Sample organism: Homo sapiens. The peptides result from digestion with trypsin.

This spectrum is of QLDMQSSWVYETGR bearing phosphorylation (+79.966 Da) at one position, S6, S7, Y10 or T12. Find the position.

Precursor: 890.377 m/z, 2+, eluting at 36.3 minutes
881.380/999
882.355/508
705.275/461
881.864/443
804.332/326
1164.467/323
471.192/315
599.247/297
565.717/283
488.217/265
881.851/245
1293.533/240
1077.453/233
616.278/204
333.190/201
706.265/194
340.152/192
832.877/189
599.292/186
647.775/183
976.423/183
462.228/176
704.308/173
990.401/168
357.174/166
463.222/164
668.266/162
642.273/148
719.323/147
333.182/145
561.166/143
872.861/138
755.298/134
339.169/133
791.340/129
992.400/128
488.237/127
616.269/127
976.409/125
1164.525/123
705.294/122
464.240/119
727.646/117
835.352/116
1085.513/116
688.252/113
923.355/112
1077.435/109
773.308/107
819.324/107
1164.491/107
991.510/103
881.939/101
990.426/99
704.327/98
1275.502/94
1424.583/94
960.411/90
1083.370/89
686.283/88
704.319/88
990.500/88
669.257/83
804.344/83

The modification lies on Y10, hence QLDMQSSWVY[Phospho]ETGR. y3 at 333.190 and y4 at 462.228 can be explained by Y10 but not by T12. Y10 accounts for y6 at 804.332, b8 at 976.423 and y7 at 990.401, which S7 cannot do. y6 at 804.332, b8 at 976.423 and y7 at 990.401 will fit Y10 but will not fit S6.

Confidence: 0.99
What each peak is: 333.190 is y3, 339.169 is b3-H2O, 340.152 is b3-NH3, 357.174 is b3, 462.228 is y4, 471.192 is b4-NH3, 488.217 is b4, 599.247 is b5-NH3, 616.278 is b5, 686.283 is b6-NH3, 773.308 is b7-NH3, 804.332 is y6, 881.380 is parent-H2O++, 881.864 is parent-NH3++, 976.423 is b8, 990.401 is y7, 1077.435 is y8, 1164.467 is y9, 1275.502 is y10-NH3